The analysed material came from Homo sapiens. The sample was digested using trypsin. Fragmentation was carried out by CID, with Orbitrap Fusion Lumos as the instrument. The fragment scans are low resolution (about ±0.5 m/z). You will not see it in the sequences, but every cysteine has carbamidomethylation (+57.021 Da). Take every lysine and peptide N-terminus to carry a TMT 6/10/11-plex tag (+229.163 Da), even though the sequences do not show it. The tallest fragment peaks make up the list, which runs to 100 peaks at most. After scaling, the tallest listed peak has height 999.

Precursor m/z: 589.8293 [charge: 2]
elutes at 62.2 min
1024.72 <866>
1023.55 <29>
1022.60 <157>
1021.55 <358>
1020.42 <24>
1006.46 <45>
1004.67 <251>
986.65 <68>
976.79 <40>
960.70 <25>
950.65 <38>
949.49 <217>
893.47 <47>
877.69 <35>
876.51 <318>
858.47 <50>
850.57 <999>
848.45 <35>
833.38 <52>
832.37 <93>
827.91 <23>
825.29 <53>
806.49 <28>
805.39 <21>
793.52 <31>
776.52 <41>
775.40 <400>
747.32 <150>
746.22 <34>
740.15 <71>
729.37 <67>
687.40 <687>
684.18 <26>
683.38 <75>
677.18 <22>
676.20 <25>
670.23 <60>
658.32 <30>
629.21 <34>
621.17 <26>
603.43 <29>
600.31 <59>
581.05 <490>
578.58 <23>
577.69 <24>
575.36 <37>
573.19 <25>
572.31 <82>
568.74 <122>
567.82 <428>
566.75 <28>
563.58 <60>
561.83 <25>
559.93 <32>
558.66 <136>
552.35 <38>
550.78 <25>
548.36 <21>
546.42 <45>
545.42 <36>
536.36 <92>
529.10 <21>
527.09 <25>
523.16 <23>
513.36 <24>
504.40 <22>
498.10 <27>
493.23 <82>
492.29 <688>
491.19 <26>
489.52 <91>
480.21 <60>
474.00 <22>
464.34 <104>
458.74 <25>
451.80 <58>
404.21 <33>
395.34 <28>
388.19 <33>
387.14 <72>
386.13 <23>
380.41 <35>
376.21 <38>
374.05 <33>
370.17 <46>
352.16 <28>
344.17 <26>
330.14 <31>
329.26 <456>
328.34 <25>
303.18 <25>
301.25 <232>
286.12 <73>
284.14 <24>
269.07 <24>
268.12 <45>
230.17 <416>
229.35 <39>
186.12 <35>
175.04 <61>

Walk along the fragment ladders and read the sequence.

Neutral precursor mass: 1177.644 Da, from m/z 589.8293 at charge 2+.

y series, C-terminal end first, starting from the mass of water plus a proton (19.018):
y2 303.18: +284.16 = possibly F + H, or H + M(+15.99), or Q + R (order not shown)
y3 404.21: +101.03 = T
y5 687.40: +283.19 = possibly P + W (order not shown)
y6 850.57: +163.17 = Y
Gap from the last y ion to MH+: 328.08 = V with the terminal +229.16

b series from the N-terminal end, starting value H+ (1.007):
b1 329.26: +328.25 = V with the terminal +229.16
b2 492.29: +163.03 = Y
b4 775.40: +283.11 = possibly P + W (order not shown)
b5 876.51: +101.11 = T
b6 1004.67: +128.16 = Q
Interval from the last b ion to the full peptide (MH+ less H2O): 155.97 = R

Partial sequence: VY<gap 283.11>TQR.

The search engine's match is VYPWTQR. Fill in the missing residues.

The gap of 283.11 is PW, calculated 283.132.
Its calculated mass is 1177.645 Da, and the precursor gives 1177.644.

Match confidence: very likely
What each peak is: 303.18 -> y2+, 404.21 -> y3+, 687.40 -> y5+, 850.57 -> y6+, 329.26 -> b1+, 492.29 -> b2+, 775.40 -> b4+, 876.51 -> b5+, 1004.67 -> b6+, 832.37 -> y6-H2O+, 858.47 -> b5-H2O+, 986.65 -> b6-H2O+, 301.25 -> a1+, 464.34 -> a2+, 572.31 -> y4-H2O+ or b3-NH3+, 581.05 -> precursor-H2O++, 493.23 -> b2+ iso1, 776.52 -> b4+ iso1, 877.69 -> b5+ iso1